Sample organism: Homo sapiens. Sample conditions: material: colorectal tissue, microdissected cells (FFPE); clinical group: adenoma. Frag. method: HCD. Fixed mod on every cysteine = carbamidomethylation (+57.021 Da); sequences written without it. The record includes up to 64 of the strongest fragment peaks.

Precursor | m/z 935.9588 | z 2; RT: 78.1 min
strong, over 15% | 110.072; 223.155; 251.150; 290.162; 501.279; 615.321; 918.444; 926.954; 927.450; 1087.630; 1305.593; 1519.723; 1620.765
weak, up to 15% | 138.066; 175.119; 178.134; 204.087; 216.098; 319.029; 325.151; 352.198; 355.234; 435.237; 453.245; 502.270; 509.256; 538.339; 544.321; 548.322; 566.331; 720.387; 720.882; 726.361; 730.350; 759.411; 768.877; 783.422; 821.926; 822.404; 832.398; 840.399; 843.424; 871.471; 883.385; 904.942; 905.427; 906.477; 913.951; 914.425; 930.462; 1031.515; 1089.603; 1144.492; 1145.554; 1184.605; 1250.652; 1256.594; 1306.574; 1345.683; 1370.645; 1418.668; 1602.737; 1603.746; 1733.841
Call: HLTTLCNTSLDNPTQR
Conf.: confident, 99%
PTMs: only the fixed ones | Formula: C76H127N25O28S | Theoretical neutral mass: 1869.9003 Da | Protein's organism: Homo sapiens | Neutral mass: 1869.903 Da | Stretches of unproven order: P13-Q15
Fragment matches:
mz,ion
251.150,b2
223.155,a2
927.450,precursor-NH3 2+
615.321,y5
1620.765,y14
926.954,precursor-H2O 2+
110.072,immonium H
1305.593,y11
1519.723,y13
501.279,y4
352.198,b3
1145.554,y10
930.462,y8
453.245,b4
175.119,y1
1418.668,y12
1031.515,y9
730.350,y6
1256.594,b11
726.361,b6
548.322,b5-H2O
566.331,b5
538.339,a5
843.424,y7
840.399,b7
1603.746,y14-NH3
1733.841,y15
216.098,int NT
435.237,b4-H2O
1602.737,y14-H2O
1370.645,b12